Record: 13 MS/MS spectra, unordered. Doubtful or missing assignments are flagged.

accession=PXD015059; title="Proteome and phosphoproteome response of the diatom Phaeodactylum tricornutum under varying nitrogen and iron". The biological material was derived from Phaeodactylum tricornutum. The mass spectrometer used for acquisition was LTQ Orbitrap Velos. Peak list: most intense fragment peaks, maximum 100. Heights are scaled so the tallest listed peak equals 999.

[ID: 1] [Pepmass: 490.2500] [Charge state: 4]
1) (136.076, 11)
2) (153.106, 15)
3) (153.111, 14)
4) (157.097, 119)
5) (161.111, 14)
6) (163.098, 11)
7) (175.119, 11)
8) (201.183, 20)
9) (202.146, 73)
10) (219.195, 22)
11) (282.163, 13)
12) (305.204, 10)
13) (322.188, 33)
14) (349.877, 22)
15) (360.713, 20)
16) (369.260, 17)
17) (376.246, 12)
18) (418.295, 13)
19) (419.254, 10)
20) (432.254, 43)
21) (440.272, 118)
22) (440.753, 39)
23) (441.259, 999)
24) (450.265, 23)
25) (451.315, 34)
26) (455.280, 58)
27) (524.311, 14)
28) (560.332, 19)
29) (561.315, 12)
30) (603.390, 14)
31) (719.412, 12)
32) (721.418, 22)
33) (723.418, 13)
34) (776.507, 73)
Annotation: no ion series assigned
Interpretation: unknown

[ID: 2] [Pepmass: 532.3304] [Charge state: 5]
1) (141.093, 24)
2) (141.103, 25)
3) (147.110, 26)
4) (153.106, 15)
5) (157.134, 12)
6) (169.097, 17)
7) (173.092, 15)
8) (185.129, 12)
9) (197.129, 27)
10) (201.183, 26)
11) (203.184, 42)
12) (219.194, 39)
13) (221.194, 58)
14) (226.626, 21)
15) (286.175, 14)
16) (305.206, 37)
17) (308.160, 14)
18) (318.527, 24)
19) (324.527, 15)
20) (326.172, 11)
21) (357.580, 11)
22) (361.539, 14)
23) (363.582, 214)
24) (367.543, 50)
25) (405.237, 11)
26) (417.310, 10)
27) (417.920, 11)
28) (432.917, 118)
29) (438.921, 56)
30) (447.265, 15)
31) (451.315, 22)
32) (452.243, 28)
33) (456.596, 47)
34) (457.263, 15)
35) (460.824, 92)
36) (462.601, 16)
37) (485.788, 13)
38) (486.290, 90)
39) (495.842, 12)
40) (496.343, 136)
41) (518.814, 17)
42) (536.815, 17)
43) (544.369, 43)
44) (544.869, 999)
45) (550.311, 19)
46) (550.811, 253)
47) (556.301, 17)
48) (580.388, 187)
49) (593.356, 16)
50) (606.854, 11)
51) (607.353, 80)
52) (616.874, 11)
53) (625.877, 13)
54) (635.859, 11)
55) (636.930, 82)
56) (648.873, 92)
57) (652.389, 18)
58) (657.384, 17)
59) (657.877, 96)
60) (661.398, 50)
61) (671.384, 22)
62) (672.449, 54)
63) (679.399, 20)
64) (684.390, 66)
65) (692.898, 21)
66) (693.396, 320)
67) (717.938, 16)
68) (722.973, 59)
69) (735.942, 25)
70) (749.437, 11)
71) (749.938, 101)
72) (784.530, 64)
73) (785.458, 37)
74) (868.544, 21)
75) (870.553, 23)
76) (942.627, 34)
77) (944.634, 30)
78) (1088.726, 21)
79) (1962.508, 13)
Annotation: no ion series assigned
Interpretation: unknown

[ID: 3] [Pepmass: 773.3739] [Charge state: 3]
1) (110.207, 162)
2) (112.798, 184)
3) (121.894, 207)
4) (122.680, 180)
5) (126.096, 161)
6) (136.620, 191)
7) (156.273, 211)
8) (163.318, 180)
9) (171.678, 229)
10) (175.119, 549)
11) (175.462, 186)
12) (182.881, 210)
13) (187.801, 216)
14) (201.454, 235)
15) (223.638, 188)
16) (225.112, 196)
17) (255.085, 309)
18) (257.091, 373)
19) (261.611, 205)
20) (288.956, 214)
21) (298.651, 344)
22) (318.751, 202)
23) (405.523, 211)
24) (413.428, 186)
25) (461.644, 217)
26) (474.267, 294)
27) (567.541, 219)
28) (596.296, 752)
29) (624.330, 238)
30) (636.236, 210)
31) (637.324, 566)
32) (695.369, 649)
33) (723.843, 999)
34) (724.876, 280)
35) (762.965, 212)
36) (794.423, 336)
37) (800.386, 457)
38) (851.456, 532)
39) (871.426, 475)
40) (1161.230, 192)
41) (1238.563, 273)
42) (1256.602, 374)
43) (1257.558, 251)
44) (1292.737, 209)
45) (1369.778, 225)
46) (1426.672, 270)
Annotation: 175.12 y1; 474.27 y4; 637.32 y5; 800.39 y6; 871.43 y7; 596.30 b3; 695.37 b4; 794.42 b5; 851.46 b6; 1256.60 y12-H3PO4; 1426.67 y14-H3PO4
Interpretation: [iTRAQ8plex]-SGM[Oxidation]VVGLGTGS[Phospho]TAYYAVER - weak, 45% or [iTRAQ8plex]-SGM[Oxidation]VVGLGT[Phospho]GSTAYYAVER - very weak, 35% or [iTRAQ8plex]-SGM[Oxidation]VVGLGTGST[Phospho]AYYAVER - very weak, 15%

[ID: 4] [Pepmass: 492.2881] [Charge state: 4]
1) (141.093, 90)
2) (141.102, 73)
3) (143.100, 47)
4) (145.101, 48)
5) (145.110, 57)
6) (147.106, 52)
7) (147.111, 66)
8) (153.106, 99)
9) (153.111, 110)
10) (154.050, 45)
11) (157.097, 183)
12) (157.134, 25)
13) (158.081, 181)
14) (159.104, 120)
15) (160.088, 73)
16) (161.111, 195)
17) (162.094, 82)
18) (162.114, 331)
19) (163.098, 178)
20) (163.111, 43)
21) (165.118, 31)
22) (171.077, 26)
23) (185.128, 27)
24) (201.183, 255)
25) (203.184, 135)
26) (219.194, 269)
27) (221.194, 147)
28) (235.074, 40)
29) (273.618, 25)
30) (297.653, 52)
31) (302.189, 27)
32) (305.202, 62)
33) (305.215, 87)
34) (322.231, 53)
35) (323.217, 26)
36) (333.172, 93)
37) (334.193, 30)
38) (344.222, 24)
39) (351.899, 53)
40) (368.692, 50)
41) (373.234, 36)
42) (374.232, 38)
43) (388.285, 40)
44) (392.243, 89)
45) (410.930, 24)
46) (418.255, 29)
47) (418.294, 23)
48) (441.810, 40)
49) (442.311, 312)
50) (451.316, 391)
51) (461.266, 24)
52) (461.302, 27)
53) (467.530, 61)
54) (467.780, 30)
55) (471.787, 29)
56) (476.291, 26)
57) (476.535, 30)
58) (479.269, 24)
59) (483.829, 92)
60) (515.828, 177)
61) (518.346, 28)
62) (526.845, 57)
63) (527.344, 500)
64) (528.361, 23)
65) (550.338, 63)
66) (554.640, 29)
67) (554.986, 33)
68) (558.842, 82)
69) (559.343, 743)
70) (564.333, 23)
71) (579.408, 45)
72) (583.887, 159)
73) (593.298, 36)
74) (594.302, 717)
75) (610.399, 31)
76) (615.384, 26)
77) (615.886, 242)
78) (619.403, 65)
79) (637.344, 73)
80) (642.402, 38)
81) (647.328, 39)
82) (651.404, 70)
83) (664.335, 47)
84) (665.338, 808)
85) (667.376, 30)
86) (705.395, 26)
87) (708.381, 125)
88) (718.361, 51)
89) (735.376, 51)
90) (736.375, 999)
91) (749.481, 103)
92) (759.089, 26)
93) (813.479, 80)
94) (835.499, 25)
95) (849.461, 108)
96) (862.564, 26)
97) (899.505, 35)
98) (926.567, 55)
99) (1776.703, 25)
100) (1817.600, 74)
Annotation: 451.32 y1; 442.31 y2 2+; 515.83 y3 2+; 344.22 y3 3+; 559.34 y4 2+; 373.23 y4 3+; 615.89 y5 2+; 410.93 y5 3+; 651.40 y6 2+; 392.24 b1; 479.27 b2; 594.30 b3; 665.34 b4; 736.38 b5; 849.46 b6; 483.83 y3-CH4SO 2+; 527.34 y4-CH4SO 2+; 550.34 y4-H2O 2+; 583.89 y5-CH4SO 2+; 619.40 y6-CH4SO 2+; 642.40 y6-H2O 2+; 461.27 b2-H2O; 647.33 b4-H2O; 718.36 b5-H2O; 637.34 a4; 708.38 a5; 476.29 precursor-CH4SO 4+; 157.13 internal AL-CO; 185.13 internal AL; 235.07 internal SM[Oxidation]; 667.38 internal SM[Oxidation]K[iTRAQ8plex]; 305.22 whole tag; 476.54 precursor-CH4SO 4+ 13C
Interpretation: [iTRAQ8plex]-SSDAALSM[Oxidation]K[iTRAQ8plex]K[iTRAQ8plex] - very strong, 99%
Intensity explained: 57%
Residues whose order the peaks leave open: none

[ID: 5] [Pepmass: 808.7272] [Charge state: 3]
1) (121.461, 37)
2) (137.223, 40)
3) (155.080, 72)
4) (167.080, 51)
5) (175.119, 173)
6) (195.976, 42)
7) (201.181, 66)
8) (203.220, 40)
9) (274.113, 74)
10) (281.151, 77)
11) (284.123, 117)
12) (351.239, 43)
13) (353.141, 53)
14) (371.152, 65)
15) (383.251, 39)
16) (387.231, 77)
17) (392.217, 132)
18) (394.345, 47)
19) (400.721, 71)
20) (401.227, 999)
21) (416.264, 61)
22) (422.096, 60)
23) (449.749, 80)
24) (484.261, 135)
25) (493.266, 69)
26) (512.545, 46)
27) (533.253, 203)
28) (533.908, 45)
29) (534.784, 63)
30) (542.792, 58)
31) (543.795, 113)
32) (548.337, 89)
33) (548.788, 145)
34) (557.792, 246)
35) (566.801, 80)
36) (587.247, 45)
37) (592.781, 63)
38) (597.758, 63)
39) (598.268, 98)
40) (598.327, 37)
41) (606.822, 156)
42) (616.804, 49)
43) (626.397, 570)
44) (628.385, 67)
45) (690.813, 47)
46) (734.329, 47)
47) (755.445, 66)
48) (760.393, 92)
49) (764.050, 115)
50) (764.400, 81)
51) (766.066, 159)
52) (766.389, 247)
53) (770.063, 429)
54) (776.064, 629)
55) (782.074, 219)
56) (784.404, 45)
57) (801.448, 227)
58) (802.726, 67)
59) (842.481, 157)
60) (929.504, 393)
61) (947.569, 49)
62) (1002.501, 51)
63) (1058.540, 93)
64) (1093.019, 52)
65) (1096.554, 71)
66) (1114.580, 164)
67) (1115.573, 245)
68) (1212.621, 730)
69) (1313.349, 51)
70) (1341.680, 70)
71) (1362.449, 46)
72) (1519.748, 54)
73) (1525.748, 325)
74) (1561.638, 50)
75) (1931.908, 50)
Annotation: 175.12 y1; 416.26 y3; 626.40 y5; 755.45 y6; 842.48 y7; 929.50 y8; 1058.54 y9; 1115.57 y10; 1212.62 y11; 606.82 y11 2+; 1341.68 y12; 1525.75 y14; 548.34 b2; 628.39 b3-NH3; 801.45 b5-H3PO4; 401.23 b5-H3PO4 2+; 449.75 b6-H3PO4 2+; 493.27 b7-H3PO4 2+; 533.25 b7-H2O 2+; 1114.58 b8-H3PO4; 557.79 b8-H3PO4 2+; 597.76 b8-H2O 2+; 598.27 b8-NH3 2+; 776.06 precursor-H3PO4 3+; 802.73 precursor-H2O 3+; 155.08 internal PG; 284.12 internal EPG; 371.15 internal SEPG
Interpretation: [iTRAQ8plex]-SRPSS[Phospho]PSEPGESSEPLLQR - strong, 90% or [iTRAQ8plex]-SRPS[Phospho]SPSEPGESSEPLLQR - very weak, 5%
Intensity explained: 62%
Residues whose order the peaks leave open: S1-R2, P3-S5, P6-S7, P15-L16, L17-Q18

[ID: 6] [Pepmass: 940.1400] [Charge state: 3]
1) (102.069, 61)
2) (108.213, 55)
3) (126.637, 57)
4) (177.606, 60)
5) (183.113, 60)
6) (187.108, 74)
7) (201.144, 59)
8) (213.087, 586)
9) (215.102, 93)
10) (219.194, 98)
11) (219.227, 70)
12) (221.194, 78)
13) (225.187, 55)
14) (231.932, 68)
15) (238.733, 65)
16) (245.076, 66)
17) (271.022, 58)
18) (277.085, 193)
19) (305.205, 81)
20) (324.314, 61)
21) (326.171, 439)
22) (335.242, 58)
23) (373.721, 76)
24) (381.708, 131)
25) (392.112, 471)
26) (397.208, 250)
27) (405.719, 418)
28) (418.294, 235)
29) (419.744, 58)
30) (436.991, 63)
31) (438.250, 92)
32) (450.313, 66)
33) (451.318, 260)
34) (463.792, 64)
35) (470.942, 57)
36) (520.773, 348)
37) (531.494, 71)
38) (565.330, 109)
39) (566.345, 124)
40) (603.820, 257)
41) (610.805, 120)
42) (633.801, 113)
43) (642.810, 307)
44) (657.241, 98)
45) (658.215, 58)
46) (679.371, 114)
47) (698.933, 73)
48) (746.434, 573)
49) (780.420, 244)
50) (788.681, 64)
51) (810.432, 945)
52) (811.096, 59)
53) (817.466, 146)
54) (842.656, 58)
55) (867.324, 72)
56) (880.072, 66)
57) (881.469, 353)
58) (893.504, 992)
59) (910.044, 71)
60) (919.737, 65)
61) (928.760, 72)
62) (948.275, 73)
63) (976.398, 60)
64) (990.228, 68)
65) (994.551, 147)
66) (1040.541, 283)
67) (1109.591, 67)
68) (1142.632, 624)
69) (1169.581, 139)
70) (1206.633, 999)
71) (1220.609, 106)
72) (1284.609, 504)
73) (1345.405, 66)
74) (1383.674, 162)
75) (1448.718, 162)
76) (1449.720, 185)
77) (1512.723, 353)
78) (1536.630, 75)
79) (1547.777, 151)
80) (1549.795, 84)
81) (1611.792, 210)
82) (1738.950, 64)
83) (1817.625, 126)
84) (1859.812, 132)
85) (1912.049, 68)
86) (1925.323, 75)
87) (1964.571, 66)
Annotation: 451.32 y1; 566.35 y2; 810.43 y4; 405.72 y4 2+; 881.47 y5; 994.55 y6; 1206.63 y8; 603.82 y8 2+; 418.29 b1; 565.33 b2; 679.37 b3; 780.42 b4; 893.50 b5; 1040.54 b6; 1169.58 b7; 1284.61 b8; 1383.67 b9; 1512.72 b10; 1611.79 b11; 746.43 y4-CH4SO; 373.72 y4-CH4SO 2+; 397.21 y4-NH3 2+; 817.47 y5-CH4SO; 1142.63 y8-CH4SO; 1220.61 b8-CH4SO; 1448.72 b10-CH4SO; 1547.78 b11-CH4SO; 187.11 internal DV-CO; 213.09 internal PD; 215.10 internal DV; 245.08 internal ED; 277.09 internal M[Oxidation]E; 326.17 internal EVP; 392.11 internal M[Oxidation]ED; 1449.72 b10-CH4SO 13C
Interpretation: [iTRAQ8plex]-IM[Oxidation]NTIM[Oxidation]EDVEVPDIAPM[Oxidation]DK[iTRAQ8plex] picked at isotope +1 - strong, 95% or [iTRAQ8plex]-IM[Oxidation]NTIM[Oxidation]EDVEVPDIAP[Oxidation]MDK[iTRAQ8plex] picked at isotope +1 - very weak, 5%
Intensity explained: 72%
Residues whose order the peaks leave open: P12-D13, P16-M17

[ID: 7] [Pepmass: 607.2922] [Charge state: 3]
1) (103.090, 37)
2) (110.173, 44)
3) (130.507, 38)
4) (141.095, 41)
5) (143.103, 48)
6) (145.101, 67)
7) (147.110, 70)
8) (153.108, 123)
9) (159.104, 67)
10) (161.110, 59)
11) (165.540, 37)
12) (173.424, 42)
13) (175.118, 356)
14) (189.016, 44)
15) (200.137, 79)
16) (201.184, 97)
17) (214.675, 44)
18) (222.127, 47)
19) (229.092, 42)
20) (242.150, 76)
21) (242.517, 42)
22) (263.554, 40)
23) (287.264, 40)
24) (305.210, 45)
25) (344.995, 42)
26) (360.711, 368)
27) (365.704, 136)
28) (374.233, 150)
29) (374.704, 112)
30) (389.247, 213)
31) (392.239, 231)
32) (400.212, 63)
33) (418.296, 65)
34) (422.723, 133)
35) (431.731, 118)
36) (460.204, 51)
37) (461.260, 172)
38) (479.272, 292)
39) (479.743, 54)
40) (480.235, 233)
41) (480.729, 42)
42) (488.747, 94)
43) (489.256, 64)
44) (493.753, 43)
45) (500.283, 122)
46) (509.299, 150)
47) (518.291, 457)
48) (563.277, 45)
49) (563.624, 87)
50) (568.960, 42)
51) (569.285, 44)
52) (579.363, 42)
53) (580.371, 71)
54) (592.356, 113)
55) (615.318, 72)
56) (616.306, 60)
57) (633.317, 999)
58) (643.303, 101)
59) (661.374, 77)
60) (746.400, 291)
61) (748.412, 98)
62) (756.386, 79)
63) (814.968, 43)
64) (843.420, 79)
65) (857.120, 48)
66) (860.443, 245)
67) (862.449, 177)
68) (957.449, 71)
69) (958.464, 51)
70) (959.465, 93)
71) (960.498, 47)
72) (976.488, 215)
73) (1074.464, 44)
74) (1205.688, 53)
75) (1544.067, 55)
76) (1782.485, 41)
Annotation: 175.12 y1; 389.25 y3; 518.29 y4; 633.32 y5; 746.40 y6; 860.44 y7; 392.24 b1; 479.27 b2; 592.36 b3; 1074.46 b7; 500.28 y4-H2O; 843.42 y7-NH3; 957.45 y8-NH3; 461.26 b2-H2O; 661.37 b4-H3PO4; 748.41 b5-H3PO4; 862.45 b6-H3PO4; 976.49 b7-H3PO4; 229.09 internal NN; 305.21 whole tag; 958.46 y8-NH3 13C
Interpretation: [iTRAQ8plex]-SSLS[Phospho]SNNLDETIR - weak, 55% or [iTRAQ8plex]-SSLSS[Phospho]NNLDETIR - weak, 40%

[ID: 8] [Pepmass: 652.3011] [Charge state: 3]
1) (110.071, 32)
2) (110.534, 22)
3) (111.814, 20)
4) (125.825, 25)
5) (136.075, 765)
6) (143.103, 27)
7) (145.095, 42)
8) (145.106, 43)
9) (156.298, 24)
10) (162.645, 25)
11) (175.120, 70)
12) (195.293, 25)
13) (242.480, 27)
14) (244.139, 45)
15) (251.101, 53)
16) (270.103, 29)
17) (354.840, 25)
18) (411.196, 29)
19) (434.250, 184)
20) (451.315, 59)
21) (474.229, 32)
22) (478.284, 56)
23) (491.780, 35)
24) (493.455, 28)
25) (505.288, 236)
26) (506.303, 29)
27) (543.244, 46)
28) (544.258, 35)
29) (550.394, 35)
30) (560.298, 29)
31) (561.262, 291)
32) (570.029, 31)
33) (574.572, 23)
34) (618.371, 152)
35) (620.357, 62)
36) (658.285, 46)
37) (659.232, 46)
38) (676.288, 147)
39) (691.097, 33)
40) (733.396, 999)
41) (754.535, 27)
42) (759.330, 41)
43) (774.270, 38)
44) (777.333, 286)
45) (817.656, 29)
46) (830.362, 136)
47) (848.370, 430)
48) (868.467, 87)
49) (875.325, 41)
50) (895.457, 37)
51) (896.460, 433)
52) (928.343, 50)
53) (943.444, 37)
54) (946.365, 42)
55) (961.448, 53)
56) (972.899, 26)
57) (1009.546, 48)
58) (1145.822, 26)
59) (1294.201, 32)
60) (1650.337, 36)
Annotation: 175.12 y1; 659.23 y5; 774.27 y6; 875.33 y7; 946.37 y8; 434.25 b1; 505.29 b2; 618.37 b3; 733.40 b4; 896.46 b5; 1009.55 b6; 244.14 y2-H3PO4; 474.23 y4-H3PO4; 561.26 y5-H3PO4; 676.29 y6-H3PO4; 777.33 y7-H3PO4; 848.37 y8-H3PO4; 928.34 y8-H2O; 961.45 y9-H3PO4; 868.47 a5; 136.08 imm Y
Interpretation: [iTRAQ8plex]-EAIDYIATDSTES[Phospho]R - strong, 90%
Intensity explained: 76%
Residues whose order the peaks leave open: S10-S13

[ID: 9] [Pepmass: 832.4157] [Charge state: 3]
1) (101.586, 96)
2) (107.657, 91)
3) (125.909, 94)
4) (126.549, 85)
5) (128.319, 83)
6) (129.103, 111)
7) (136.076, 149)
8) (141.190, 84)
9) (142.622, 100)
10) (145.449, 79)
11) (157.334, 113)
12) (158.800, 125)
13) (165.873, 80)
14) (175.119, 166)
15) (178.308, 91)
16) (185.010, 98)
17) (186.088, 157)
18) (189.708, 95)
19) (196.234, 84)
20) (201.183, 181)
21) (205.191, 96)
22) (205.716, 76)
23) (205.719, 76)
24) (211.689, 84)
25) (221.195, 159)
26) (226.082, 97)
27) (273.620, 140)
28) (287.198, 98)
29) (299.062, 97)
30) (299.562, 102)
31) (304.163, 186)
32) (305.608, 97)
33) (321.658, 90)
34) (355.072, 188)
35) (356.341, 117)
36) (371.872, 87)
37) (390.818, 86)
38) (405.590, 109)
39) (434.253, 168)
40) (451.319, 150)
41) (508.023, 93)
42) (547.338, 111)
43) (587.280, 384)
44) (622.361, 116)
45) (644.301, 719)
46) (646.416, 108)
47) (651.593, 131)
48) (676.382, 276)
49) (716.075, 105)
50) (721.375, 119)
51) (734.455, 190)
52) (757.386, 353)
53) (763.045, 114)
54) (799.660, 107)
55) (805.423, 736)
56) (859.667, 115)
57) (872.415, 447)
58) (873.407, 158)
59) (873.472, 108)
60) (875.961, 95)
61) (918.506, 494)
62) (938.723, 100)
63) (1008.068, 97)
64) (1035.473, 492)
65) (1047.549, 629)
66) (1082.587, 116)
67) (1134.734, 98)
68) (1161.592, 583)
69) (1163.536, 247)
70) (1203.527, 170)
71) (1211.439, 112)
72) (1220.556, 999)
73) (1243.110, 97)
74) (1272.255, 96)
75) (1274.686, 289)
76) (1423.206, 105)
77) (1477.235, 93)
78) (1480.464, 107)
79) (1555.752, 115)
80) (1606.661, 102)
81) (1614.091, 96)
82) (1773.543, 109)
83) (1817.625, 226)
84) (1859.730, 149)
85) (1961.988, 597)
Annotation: 175.12 y1; 304.16 y2; 587.28 y5; 644.30 y6; 757.39 y7; 872.42 y8; 1035.47 y9; 1163.54 y10; 1220.56 y11; 434.25 b1; 547.34 b2; 676.38 b3; 805.42 b4; 918.51 b5; 1047.55 b6; 1161.59 b7; 1274.69 b8; 1203.53 y11-NH3; 186.09 internal GQ; 136.08 imm Y; 873.41 y8 13C
Interpretation: [iTRAQ8plex]-ELEELENIGQYDLGPGEER picked at isotope +1 - very strong, 99%
Intensity explained: 51%
Residues whose order the peaks leave open: P15-E17

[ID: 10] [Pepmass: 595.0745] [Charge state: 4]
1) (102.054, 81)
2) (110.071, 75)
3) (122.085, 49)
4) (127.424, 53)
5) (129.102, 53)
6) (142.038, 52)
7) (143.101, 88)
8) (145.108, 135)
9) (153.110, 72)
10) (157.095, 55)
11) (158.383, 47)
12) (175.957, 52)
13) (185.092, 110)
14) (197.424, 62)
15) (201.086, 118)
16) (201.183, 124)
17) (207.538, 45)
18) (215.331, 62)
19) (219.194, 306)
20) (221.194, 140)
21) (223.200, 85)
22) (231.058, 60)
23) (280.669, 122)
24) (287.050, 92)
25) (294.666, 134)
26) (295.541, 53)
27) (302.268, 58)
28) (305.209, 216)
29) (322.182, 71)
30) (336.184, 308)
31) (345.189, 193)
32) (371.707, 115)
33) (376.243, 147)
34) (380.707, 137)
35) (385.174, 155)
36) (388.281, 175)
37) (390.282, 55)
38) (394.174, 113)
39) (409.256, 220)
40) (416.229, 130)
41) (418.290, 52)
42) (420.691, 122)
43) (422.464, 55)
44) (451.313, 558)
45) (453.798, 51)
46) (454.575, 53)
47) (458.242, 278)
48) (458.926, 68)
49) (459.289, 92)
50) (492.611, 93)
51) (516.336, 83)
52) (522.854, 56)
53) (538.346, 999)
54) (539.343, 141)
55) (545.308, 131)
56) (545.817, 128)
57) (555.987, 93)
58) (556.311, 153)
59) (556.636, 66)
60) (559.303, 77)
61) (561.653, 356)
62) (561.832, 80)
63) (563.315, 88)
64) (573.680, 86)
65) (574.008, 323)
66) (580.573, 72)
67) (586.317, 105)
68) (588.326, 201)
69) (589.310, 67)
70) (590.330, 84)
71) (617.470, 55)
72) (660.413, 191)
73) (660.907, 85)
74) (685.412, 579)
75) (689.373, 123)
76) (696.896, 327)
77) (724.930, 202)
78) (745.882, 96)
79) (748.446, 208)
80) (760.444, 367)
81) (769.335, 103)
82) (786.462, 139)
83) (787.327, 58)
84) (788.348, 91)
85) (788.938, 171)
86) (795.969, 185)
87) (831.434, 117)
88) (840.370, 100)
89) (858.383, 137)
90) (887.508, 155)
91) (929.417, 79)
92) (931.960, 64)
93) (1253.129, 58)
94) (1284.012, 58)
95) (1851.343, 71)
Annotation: 451.31 y1; 538.35 y2; 685.41 y3; 786.46 y4; 887.51 y5; 660.41 y6 2+; 724.93 y7 2+; 760.44 y8 2+; 795.97 y9 2+; 376.24 b1; 858.38 b5; 929.42 b6; 745.88 b8 2+; 459.29 b2-H3PO4; 588.33 b3-H3PO4; 689.37 b4-H3PO4; 769.34 b4-H2O; 840.37 b5-H2O; 831.43 b6-H3PO4; 696.90 b8-H3PO4 2+; 102.05 imm E; 305.21 whole tag; 539.34 y2 13C; 660.91 y6 2+ 13C
Interpretation: [iTRAQ8plex]-AT[Phospho]ETAAEK[iTRAQ8plex]TTFSK[iTRAQ8plex] - very strong, 99%
Intensity explained: 42%
Residues whose order the peaks leave open: T2-T4

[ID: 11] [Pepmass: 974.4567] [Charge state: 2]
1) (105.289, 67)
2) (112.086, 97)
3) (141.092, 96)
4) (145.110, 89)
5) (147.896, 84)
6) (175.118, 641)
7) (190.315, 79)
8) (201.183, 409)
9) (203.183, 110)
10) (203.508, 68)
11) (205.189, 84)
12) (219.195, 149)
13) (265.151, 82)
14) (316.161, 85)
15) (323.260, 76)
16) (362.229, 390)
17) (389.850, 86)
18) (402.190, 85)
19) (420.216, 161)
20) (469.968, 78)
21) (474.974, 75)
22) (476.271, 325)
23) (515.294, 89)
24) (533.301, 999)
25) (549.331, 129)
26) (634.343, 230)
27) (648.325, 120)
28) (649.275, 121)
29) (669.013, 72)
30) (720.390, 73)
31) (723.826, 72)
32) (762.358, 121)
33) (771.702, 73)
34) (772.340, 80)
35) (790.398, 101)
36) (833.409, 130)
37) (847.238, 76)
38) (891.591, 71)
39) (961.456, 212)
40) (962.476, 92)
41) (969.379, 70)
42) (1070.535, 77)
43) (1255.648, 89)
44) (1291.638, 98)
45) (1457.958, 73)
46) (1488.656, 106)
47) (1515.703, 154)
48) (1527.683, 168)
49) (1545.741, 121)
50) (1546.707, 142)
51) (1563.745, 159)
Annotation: 175.12 y1; 420.22 y4; 533.30 y5; 648.33 y6; 762.36 y7; 833.41 y8; 961.46 y10; 362.23 b1; 476.27 b2; 634.34 b4; 316.16 y3-NH3; 515.29 y5-H2O; 649.28 y13-NH3 2+; 1488.66 y16-H3PO4; 790.40 b6-H3PO4; 549.33 a3; 112.09 imm R-NH3
Interpretation: [iTRAQ8plex]-GNTGS[Phospho]SVGAANDLSSAR - weak, 60% or [iTRAQ8plex]-GNTGSS[Phospho]VGAANDLSSAR - very weak, 30% or [iTRAQ8plex]-GNT[Phospho]GSSVGAANDLSSAR - very weak, 10%

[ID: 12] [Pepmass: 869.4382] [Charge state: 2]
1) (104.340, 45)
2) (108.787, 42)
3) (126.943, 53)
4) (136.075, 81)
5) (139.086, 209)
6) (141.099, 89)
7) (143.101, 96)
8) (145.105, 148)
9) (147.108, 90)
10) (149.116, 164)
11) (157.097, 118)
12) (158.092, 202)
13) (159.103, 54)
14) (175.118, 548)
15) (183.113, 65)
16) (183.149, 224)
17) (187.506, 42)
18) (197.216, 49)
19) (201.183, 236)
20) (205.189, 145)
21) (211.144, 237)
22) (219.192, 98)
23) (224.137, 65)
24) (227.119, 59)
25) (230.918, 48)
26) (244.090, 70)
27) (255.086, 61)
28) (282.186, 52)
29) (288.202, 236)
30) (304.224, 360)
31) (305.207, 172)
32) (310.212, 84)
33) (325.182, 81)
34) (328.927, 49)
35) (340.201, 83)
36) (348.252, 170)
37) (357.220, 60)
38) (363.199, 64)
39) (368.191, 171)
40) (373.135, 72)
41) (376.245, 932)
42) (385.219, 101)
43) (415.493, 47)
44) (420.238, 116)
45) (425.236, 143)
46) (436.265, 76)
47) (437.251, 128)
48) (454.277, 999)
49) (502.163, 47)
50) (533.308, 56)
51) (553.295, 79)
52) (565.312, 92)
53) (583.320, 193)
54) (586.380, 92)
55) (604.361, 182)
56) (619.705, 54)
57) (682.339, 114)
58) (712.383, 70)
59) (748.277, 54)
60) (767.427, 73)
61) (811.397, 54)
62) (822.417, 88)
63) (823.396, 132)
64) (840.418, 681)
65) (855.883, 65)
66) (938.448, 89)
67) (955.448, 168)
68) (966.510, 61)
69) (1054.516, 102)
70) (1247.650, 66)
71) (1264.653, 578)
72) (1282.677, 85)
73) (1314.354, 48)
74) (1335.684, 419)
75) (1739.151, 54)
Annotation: 175.12 y1; 288.20 y2; 376.25 b1; 586.38 b3; 158.09 y1-NH3; 357.22 y3-H3PO4; 454.28 y4-H3PO4; 583.32 y5-H3PO4; 712.38 y6-H3PO4; 840.42 y7-H3PO4; 955.45 y8-H3PO4; 1054.52 y9-H3PO4; 1264.65 y11-H3PO4; 348.25 a1; 183.15 internal PL-CO; 211.14 internal PL; 244.09 internal DQ; 310.21 internal PLV; 373.14 internal DQE; 425.24 internal PLVD; 553.30 internal PLVDQ; 682.34 internal PLVDQE; 305.21 whole tag
Interpretation: [iTRAQ8plex]-APLVDQEEPS[Phospho]LR - very strong, 99%
Intensity explained: 55%
Residues whose order the peaks leave open: P2-L3, V4-S10

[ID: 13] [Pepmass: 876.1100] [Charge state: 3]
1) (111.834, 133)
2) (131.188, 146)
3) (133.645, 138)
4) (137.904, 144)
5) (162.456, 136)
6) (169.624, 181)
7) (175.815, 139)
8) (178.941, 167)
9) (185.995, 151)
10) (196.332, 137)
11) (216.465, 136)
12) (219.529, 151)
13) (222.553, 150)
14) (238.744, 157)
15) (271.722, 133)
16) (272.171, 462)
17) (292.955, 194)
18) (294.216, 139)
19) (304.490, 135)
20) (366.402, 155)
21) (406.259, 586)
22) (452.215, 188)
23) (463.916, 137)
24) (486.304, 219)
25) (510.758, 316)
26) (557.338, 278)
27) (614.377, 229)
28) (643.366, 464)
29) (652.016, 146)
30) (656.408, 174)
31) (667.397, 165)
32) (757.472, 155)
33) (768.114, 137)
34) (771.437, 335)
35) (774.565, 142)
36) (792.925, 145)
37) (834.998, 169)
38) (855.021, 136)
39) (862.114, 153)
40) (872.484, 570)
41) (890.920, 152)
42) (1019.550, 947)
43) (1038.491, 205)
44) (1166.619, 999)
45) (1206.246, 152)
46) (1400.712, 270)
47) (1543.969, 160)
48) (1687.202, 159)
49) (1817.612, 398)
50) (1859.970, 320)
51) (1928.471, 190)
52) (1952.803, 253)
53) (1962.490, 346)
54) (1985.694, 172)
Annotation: 272.17 y2; 486.30 y4; 557.34 y5; 656.41 y6; 771.44 y7; 872.48 y8; 1019.55 y9; 1166.62 y10; 1400.71 y12; 406.26 b1; 643.37 b4-H3PO4
Interpretation: [iTRAQ8plex]-TPGT[Phospho]PTVSTSFFFTDVATLPR - strong, 90%
Intensity explained: 41%
Residues whose order the peaks leave open: P2-T9, S10-F11, T18-L19, P20-R21